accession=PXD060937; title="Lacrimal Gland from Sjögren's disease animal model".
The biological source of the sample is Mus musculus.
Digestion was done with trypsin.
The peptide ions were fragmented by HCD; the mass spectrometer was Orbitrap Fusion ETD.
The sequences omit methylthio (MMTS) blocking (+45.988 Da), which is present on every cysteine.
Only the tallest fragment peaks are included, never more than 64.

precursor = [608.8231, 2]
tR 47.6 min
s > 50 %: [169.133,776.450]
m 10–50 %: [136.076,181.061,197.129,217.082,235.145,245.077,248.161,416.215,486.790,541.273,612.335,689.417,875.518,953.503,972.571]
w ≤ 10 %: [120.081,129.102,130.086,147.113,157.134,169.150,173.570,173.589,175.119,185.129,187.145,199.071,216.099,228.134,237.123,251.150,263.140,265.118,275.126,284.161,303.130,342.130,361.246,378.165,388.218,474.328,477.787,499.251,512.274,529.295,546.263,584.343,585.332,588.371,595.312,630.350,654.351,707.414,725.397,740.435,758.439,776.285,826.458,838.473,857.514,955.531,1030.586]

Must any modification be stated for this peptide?
No.

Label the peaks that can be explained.
| m/z | ion |
|---|---|
| 129.102 | y1-H2O |
| 130.086 | y1-NH3 |
| 147.113 | y1 |
| 169.133 | int. PV-CO |
| 197.129 | int. PV |
| 216.099 | int. TN |
| 217.082 | a2 |
| 228.134 | int. NL |
| 245.077 | b2 |
| 248.161 | y2 |
| 284.161 | int. PVS |
| 303.130 | int. STN |
| 342.130 | b3 |
| 361.246 | y3 |
| 416.215 | int. STNL |
| 474.328 | y4 |
| 477.787 | y9-H2O++ |
| 486.790 | y9++ |
| 499.251 | int. PVSTN |
| 588.371 | y5 |
| 612.335 | int. PVSTNL |
| 689.417 | y6 |
| 758.439 | y7-H2O |
| 776.450 | y7 |
| 857.514 | y8-H2O |
| 875.518 | y8 |
| 972.571 | y9 |

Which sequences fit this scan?
DEPVSTNLLTK (99%)

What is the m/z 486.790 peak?
m/z 486.790 is labelled y9++, which refers to the last 9 residues (PVSTNLLTK), charge 2+.